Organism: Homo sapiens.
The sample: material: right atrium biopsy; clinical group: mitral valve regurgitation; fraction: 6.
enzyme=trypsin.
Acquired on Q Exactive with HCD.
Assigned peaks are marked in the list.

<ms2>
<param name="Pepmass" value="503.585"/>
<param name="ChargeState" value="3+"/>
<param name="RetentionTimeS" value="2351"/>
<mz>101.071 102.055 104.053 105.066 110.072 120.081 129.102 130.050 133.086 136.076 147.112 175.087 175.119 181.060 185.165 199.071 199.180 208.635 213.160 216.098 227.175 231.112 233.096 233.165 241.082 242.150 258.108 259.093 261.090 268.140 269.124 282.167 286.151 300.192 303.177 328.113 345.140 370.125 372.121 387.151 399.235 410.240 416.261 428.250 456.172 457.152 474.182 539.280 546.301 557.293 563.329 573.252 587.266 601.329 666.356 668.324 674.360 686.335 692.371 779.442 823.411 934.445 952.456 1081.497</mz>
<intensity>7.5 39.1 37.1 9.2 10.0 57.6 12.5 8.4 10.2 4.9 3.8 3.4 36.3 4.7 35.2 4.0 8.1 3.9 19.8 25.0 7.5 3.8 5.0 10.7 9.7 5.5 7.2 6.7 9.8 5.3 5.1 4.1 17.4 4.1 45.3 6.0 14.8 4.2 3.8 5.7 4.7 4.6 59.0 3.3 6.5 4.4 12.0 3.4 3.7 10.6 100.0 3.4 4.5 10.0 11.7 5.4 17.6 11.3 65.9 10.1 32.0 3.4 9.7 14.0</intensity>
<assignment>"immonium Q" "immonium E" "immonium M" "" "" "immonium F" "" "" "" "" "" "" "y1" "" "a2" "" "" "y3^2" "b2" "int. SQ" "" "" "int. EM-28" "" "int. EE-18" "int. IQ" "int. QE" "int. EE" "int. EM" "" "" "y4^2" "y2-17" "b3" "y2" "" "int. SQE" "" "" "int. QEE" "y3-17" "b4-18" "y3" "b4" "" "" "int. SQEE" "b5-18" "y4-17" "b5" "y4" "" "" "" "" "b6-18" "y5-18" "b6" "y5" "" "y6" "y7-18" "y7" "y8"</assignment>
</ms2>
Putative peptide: LVSQEEMEFIQR, 99%
Chemical formula: C65H105N17O22S
Calculated monoisotopic mass: 1507.7341 Da
Matched intensity: 81%
Bonds covered: 10 of 11
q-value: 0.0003
Protein match: Alpha-ketoglutarate dehydrogenase component 4 (KGD4, P82909)
Position in protein: 88-99
Species: Homo sapiens
Order taken from the database: L1-V2